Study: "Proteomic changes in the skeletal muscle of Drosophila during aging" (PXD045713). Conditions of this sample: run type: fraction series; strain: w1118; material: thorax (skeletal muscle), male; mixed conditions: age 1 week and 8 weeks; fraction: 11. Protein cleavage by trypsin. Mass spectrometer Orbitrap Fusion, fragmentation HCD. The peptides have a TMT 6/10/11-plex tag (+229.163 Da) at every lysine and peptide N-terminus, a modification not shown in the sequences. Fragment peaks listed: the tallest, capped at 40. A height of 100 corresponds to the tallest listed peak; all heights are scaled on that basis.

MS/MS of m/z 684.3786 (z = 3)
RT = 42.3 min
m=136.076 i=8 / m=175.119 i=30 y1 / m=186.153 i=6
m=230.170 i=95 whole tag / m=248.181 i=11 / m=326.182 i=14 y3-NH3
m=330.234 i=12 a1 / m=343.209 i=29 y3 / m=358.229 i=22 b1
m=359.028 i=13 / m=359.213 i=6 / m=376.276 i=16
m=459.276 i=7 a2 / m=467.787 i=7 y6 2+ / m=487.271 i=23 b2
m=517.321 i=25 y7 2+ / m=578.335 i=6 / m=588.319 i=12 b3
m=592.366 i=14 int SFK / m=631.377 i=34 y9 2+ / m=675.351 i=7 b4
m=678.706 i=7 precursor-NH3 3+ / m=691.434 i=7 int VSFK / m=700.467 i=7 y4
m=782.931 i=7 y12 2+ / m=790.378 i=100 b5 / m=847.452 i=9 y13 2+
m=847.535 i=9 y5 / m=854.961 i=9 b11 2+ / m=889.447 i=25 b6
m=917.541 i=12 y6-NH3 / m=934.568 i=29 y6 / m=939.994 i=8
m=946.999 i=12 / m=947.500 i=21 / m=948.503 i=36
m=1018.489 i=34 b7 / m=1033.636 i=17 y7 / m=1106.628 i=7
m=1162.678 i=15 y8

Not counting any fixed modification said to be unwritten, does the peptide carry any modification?
No modification to report.

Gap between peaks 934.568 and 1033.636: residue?
With a residue mass of 99.068, valine (V) matches the gap of 99.068.

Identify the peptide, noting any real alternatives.
QETSDVEVSFKPAR
Conf.: 0.99